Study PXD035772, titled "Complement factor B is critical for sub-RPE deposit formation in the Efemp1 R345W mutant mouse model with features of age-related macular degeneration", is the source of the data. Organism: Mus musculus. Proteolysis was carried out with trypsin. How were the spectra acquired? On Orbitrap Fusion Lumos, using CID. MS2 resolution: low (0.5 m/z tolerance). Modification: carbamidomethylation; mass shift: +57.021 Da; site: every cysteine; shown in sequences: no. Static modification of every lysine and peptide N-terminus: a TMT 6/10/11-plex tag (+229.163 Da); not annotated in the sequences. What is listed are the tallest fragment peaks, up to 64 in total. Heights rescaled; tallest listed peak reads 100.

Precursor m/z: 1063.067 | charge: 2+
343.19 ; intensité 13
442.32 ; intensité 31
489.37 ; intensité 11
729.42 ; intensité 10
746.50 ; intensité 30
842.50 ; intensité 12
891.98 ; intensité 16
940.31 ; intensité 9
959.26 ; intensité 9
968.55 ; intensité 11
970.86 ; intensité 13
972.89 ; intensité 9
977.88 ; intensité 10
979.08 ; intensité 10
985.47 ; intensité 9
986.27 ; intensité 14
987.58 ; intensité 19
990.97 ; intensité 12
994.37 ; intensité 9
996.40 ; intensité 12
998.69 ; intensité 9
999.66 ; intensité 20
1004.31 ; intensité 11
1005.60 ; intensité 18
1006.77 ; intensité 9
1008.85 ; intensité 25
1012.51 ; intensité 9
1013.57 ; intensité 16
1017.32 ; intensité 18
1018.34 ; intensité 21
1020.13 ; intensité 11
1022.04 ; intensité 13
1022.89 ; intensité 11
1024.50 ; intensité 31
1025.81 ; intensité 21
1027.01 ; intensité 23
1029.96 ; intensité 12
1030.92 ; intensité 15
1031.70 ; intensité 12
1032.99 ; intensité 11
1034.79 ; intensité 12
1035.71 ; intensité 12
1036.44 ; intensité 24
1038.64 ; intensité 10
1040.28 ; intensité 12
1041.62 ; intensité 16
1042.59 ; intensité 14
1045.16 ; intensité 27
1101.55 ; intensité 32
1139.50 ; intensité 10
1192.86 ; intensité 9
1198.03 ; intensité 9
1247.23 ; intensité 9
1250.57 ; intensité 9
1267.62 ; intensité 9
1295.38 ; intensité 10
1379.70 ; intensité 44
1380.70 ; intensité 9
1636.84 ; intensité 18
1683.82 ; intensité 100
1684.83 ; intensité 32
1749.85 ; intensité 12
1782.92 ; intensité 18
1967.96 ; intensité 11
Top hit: IVPEW[+3.9949]QDYDQEIK, 80%
Ion assignments: b1 (343.19), b2 (442.32), y2 (489.37), y4-NH3 or y9²⁺ (729.42), y4 (746.50), y11²⁺ (842.50), y12²⁺ (891.98), b6-H2O (968.55), y6 (1024.50), b7 (1101.55), y7 (1139.50), y8-NH3 (1250.57), y8 (1267.62), b9 (1379.70), b9 13C (1380.70), b11 (1636.84), y11 (1683.82), y11 13C (1684.83), b12 (1749.85), y12 (1782.92)